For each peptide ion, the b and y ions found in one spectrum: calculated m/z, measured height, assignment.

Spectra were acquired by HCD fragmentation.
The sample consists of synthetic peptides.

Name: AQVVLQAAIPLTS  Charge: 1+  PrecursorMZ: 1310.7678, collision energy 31
200.103 420 b2
299.171 579 b3
398.240 430 b4
417.234 260 y4
511.324 460 b5
530.318 100 y5
639.382 170 b6
710.420 619 b7
781.457 999 b8
894.541 180 b9

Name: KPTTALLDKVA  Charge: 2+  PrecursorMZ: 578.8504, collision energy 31
189.123 220 y2
226.155 230 b2
317.218 120 y3
327.203 50 b3
428.250 40 b4
432.245 60 y4
466.277 10 y9^2+
484.792 150 b9^2+
499.287 100 b5
514.803 100 y10^2+
534.327 829 b10^2+
545.329 50 y5
612.372 320 b6
658.413 50 y6
725.456 609 b7
729.451 40 y7
830.498 60 y8
840.483 999 b8
931.546 110 y9
968.578 420 b9
1028.599 210 y10

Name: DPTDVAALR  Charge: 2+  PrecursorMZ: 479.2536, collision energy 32
175.119 250 y1
213.087 270 b2
288.203 80 y2
314.135 230 b3
359.240 280 y3
421.740 190 y8^2+
429.162 190 b4
430.277 919 y4
528.230 40 b5
529.346 819 y5
644.373 949 y6
745.420 999 y7
842.473 30 y8

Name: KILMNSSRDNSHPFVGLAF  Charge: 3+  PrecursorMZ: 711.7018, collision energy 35
166.086 999 y1
237.123 475 y2
242.186 110 b2
344.197 134 b6^2+
355.270 49 b3
486.311 122 b4
580.298 24 b10^2+
623.814 61 b11^2+
692.344 707 b12^2+
740.870 110 b13^2+
814.404 183 b14^2+
863.938 73 b15^2+
892.449 195 b16^2+
946.460 24 y17^2+
948.991 49 b17^2+
984.510 24 b18^2+
1246.621 24 b11
1383.680 24 b12

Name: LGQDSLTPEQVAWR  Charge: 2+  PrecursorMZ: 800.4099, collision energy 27
171.113 20 b2
175.119 40 y1
299.171 90 b3
361.198 50 y2
414.198 110 b4
432.235 120 y3
493.756 10 y8^2+
501.230 70 b5
531.304 50 y4
614.314 60 b6
659.362 40 y5
715.362 120 b7
743.868 20 y13^2+
788.405 20 y6
885.458 999 y7
986.505 509 y8
1099.589 140 y9
1168.584 30 b11
1186.621 120 y10
1301.648 120 y11

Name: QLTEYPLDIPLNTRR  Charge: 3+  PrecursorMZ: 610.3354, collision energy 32
175.119 60 y1
242.150 60 b2
343.198 20 b3
378.727 120 y6^2+
435.269 649 y7^2+
492.783 60 y8^2+
546.311 10 y4
549.325 60 y9^2+
597.851 999 y10^2+
679.383 480 y11^2+
743.904 180 y12^2+
756.448 80 y6
794.428 669 y13^2+
850.970 50 y14^2+
869.532 40 y7
984.559 10 y8

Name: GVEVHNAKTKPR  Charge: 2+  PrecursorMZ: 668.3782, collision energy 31
157.097 300 b2
175.119 200 y1
272.172 400 y2
286.140 599 b3
400.267 100 y3
476.278 999 y8^2+
501.314 300 y4
522.267 300 b5
525.812 799 y9^2+
581.322 100 b11^2+
590.333 400 y10^2+
629.409 300 y5
636.310 500 b6
700.446 400 y6
814.489 899 y7
951.548 999 y8

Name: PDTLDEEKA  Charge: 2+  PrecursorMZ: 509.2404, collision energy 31
213.087 999 b2
218.150 490 y2
314.135 589 b3
347.193 290 y3
427.219 130 b4
464.717 50 b8^2+
476.235 240 y4
542.246 360 b5
591.262 400 y5
671.288 150 b6
704.346 270 y6
800.331 190 b7
805.394 779 y7
920.421 799 y8
928.426 40 b8

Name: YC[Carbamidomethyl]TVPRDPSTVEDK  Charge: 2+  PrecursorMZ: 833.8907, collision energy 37
147.113 589 y1
262.140 999 y2
324.101 579 b2
391.182 310 y3
425.149 360 b3
490.251 180 y4
524.217 50 b4
572.286 80 y10^2+
591.298 80 y5
621.820 20 y11^2+
672.344 20 y12^2+
678.330 30 y6
752.359 50 y13^2+
775.383 430 y7
777.371 90 b6
890.410 20 y8
892.398 969 b7
1046.511 20 y9
1076.483 110 b9
1143.564 589 y10
1177.531 310 b10
1242.632 130 y11
1276.599 130 b11
1343.680 170 y12
1405.642 210 b12
1503.711 20 y13
1520.669 150 b13

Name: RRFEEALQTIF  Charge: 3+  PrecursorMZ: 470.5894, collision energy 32
166.086 360 y1
279.170 20 y2
295.164 20 b4^2+
359.685 90 b5^2+
395.204 220 b6^2+
451.746 460 b7^2+
515.775 999 b8^2+
566.299 519 b9^2+
589.320 10 b4
622.841 50 b10^2+
789.400 20 b6
902.484 40 b7
1030.543 20 b8

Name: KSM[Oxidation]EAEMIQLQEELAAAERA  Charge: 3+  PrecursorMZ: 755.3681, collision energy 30
216.134 50 b2
246.156 160 y2
375.199 150 y3
412.170 340 b7^2+
446.236 320 y4
517.273 759 y5
532.741 200 b9^2+
588.310 999 y6
653.312 80 b11^2+
701.394 509 y7
717.834 200 b12^2+
823.332 340 b7
830.437 380 y8
936.417 340 b8
959.479 549 y9
1064.475 380 b9
1087.538 320 y10
1177.559 140 b10
1200.622 200 y11

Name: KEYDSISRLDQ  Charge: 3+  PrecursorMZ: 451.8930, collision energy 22
147.076 70 y1
262.103 60 y2
309.664 40 y5^2+
490.246 90 b8^2+
531.289 50 y4
536.235 90 b4
546.788 80 b9^2+
604.301 420 b10^2+
618.321 999 y5
623.267 639 b5
731.405 50 y6
736.351 70 b6

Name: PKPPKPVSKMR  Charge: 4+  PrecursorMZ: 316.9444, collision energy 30
175.119 420 y1
217.631 20 y3^2+
226.155 689 b2
239.807 80 y6^3+
261.147 50 y4^2+
274.681 130 b5^2+
306.159 659 y2
310.681 80 y5^2+
323.208 689 b3
347.208 130 y9^3+
359.207 490 y6^2+
372.742 20 b7^2+
389.906 20 y10^3+
420.261 30 b4
423.255 70 y7^2+
434.254 200 y3
471.781 110 y8^2+
520.308 230 y9^2+
521.286 999 y4
548.355 10 b5
620.355 400 y5
717.408 440 y6
845.503 20 y7
942.555 30 y8